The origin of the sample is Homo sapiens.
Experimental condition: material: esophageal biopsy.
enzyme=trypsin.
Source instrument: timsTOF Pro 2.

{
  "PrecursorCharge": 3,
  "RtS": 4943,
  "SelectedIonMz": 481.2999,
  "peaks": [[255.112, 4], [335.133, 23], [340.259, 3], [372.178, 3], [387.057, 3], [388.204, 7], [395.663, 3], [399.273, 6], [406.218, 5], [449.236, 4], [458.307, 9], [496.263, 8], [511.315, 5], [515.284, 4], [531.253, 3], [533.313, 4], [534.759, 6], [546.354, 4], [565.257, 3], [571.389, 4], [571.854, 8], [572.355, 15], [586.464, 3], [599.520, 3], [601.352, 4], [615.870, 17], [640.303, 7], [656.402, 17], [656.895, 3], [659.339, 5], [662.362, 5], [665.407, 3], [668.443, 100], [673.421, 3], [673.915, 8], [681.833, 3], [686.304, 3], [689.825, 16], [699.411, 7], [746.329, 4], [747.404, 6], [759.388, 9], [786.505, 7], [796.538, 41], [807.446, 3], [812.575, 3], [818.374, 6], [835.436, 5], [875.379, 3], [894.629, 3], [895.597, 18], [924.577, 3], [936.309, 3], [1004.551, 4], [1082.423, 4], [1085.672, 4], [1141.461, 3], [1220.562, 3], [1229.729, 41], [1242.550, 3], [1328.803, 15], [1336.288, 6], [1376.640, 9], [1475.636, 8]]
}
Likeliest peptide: LVSGW(kyn)VKPIIIGR, 0.90
Modified residues: oxidation to kynurenine on W5 | Formula: C68H116N18O16 | Precursor error: -2.6 ppm | Explained intensity: 47% | Bond coverage: 9 of 12 | Protein: Isocitrate dehydrogenase [NADP] cytoplasmic (IDH1, O75874) | Neutral mass: 1440.878 Da | Residues the ladder does not order: I10-R13
Ion assignments: 335.133 (internal-SGW(kyn)), 340.259 (internal-III), 458.307 (y4), 571.389 (y5), 571.854 (y10^2), 668.443 (y6), 796.538 (y7), 895.597 (y8), 1085.672 (y9), 1229.729 (y11), 1328.803 (y12)